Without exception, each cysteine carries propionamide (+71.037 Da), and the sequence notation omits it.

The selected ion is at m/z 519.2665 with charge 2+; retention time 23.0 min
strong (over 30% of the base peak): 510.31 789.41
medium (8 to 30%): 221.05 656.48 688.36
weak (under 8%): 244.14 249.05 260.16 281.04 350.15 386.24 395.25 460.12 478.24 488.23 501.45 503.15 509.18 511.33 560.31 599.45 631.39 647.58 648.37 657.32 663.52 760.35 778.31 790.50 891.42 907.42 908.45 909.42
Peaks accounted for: 260.16 [y2+ +LK] | 503.15 [y4+ +QD] | 560.31 [y5+ +G] | 631.39 [y6+ +A] | 688.36 [y7+ +G] | 789.41 [y8+ +T] | 395.25 [y8++] | 249.05 [b2+ +TF] | 350.15 [b3+ +T] | 478.24 [b5+ +GA] | 778.31 [b8+ +GQD] | 891.42 [b9+ +L] | 386.24 [y8-H2O++] | 760.35 [b8-H2O+] | 221.05 [a2+] | 510.31 [precursor-H2O++] | 790.50 [y8+ 13C]
Interpretation: TFTGAGQDLK
Match probability: 99%
PTMs: none | Elemental formula: C45H72N12O16 | Bonds covered: 7 of 9 | Observed mass: 1036.518 Da

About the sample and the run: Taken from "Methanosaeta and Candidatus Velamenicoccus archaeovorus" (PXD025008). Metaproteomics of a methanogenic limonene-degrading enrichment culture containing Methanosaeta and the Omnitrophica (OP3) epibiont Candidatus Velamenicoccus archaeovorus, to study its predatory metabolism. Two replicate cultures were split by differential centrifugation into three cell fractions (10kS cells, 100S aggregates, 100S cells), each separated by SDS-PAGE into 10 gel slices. Sample conditions: run type: fraction series; organism: Methanosaeta and Candidatus Velamenicoccus archaeovorus (enrichment culture); material: cells; medium: methanogenic medium with limonene as carbon source; extract: 10 000 S pellet (10kS cells); fraction: gel slice 04. The proteins had been digested by trypsin. Acquisition: CID on LTQ Orbitrap Velos. The fragment scans are low resolution (about ±0.5 m/z).